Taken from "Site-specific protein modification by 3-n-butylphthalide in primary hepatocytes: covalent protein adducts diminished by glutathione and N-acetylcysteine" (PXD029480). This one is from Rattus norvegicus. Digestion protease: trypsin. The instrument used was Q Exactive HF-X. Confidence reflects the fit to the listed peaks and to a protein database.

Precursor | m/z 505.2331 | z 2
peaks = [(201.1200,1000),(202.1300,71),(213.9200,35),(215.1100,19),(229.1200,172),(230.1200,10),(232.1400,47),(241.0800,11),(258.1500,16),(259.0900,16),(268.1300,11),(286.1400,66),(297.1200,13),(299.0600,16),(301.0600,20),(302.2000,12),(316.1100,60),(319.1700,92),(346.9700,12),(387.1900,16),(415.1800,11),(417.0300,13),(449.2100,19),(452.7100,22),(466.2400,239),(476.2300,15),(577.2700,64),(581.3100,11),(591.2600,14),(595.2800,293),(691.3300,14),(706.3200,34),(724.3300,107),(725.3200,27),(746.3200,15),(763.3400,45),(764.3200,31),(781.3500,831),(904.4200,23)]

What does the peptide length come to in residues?
9 amino acid residues.

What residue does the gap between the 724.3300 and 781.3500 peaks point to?
Gap 57.0200: glycine (G), residue mass 57.0215.

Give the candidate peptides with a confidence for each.
1. DLGEEFSGR - 99%

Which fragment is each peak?
232.14 y2, 319.17 y3, 466.24 y4, 595.28 y5, 724.33 y6, 781.35 y7, 229.12 b2, 286.14 b3, 415.18 b4, 215.11 y2-NH3, 449.21 y4-NH3, 577.27 y5-H2O, 706.32 y6-H2O, 763.34 y7-H2O, 764.32 y7-NH3, 268.13 b3-H2O, 201.12 a2, 258.15 a3, 387.19 a4, 241.08 int EE-H2O, 259.09 int EE

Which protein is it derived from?
Cytochrome P450 2C11 (Cyp2c11, P08683), residues 89 to 97 (shared; other genes: 2).

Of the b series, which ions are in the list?
b2, b3 and b4.